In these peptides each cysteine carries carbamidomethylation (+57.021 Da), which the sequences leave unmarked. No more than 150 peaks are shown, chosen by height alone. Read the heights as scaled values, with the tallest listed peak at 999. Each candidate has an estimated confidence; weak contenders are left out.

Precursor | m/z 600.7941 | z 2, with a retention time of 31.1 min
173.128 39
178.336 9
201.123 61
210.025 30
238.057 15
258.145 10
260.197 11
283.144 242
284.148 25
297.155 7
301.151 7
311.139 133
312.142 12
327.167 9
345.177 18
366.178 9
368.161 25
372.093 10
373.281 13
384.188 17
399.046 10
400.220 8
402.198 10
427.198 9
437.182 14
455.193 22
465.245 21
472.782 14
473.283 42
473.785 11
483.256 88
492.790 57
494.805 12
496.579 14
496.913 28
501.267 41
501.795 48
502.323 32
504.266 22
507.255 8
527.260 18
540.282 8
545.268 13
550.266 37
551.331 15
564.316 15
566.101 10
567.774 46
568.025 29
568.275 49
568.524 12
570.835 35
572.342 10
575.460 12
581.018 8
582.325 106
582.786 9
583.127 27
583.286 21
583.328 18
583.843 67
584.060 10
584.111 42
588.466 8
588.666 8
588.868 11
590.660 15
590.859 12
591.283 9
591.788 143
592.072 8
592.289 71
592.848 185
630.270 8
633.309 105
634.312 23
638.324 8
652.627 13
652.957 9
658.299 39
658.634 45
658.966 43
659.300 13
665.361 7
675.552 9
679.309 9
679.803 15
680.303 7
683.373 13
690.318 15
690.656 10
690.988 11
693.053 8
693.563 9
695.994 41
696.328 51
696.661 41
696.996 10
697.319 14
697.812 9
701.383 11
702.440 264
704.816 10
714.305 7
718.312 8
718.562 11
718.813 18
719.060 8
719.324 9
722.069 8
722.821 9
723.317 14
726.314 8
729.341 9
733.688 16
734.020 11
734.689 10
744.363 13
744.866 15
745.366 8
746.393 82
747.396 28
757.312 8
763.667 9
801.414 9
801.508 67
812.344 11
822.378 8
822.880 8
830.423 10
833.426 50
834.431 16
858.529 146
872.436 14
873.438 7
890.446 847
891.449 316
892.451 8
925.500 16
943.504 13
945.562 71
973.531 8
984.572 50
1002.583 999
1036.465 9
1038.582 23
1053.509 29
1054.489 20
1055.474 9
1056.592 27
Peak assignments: 504.266 y4 | 633.309 y5 +E | 746.393 y6 +I | 833.426 y7 +S | 890.446 y8 +G | 1053.509 y9 +Y | 527.260 y9(2+) | 311.139 b2 +FY | 368.161 b3 +G | 455.193 b4 +S | 568.275 b5 +I | 697.319 b6 +E | 812.344 b7 +D | 258.145 y2-H2O | 872.436 y8-H2O | 437.182 b4-H2O | 550.266 b5-H2O | 679.309 b6-H2O | 1036.465 b9-H2O | 283.144 a2 | 427.198 a4 | 540.282 a5 | 591.788 prec-H2O(2+) | 284.148 a2+i | 312.142 b2+i | 592.289 prec-H2O(2+)+i | 634.312 y5+i | 747.396 y6+i | 834.431 y7+i | 873.438 y8-H2O+i | 891.449 y8+i | 892.451 y8+2i
Possible peptides:
  FYGSIEDLEK | 0.99
PTMs: none; Chemical formula: C55H81N11O19; Calculated mass: 1199.5710 Da; Precursor error: +2.2 ppm; Bond coverage: 7 of 9; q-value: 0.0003; Taxon: Staphylococcus aureus; Precursor neutral mass: 1199.574 Da; Order taken from the database: L8-K10

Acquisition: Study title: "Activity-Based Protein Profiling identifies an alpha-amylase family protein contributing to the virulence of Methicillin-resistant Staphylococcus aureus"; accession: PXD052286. Sample from Staphylococcus aureus. Sample details: strain: USA300 JE2; material: cells; medium: tryptic soy agar with 100 mM MgCl2; time: 24 h growth; extract: streptavidin enrichment of probe-labelled proteins. Enzyme: trypsin. Acquisition: CID on LTQ Orbitrap.